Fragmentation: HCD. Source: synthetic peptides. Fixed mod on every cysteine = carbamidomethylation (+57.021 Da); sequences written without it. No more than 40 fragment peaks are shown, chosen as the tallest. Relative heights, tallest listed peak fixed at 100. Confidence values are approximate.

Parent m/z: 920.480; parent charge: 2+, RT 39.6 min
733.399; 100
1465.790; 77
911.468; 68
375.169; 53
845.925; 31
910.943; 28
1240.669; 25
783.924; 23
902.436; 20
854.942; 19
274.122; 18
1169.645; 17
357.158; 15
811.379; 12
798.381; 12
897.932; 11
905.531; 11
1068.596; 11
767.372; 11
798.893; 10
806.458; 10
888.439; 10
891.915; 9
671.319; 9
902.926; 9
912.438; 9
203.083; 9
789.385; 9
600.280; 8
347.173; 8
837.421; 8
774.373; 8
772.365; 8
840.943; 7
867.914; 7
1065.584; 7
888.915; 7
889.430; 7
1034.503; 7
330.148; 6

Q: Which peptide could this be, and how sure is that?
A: MAATPGAATYVKTTSGSII (confidence 0.99)

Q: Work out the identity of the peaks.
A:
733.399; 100 y(15)++
1465.790; 77 y(15)
911.468; 68 p-H2O++
375.169; 53 b(4)
845.925; 31 b(18)-H2O++
910.943; 28 unknown
1240.669; 25 y(12)
783.924; 23 y(16)++
902.436; 20 unknown
854.942; 19 b(18)++
274.122; 18 b(3)
1169.645; 17 y(11)
357.158; 15 b(4)-H2O
811.379; 12 unknown
798.381; 12 b(17)++
897.932; 11 unknown
905.531; 11 y(9)
1068.596; 11 y(10)
767.372; 11 unknown
798.893; 10 unknown
806.458; 10 y(8)
888.439; 10 unknown
891.915; 9 unknown
671.319; 9 b(8)
902.926; 9 unknown
912.438; 9 unknown
203.083; 9 b(2)
789.385; 9 b(17)-H2O++
600.280; 8 b(7)
347.173; 8 a(4)
837.421; 8 unknown
774.373; 8 unknown
772.365; 8 b(9)
840.943; 7 unknown
867.914; 7 unknown
1065.584; 7 unknown
888.915; 7 unknown
889.430; 7 unknown
1034.503; 7 b(11)
330.148; 6 unknown

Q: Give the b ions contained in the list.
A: b2, b3, b4, b7, b8, b9, b11, b17 and b18.

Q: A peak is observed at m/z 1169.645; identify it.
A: The ion at m/z 1169.645 is y(11), corresponding to the last 11 residues (TYVKTTSGSII), charge 1+.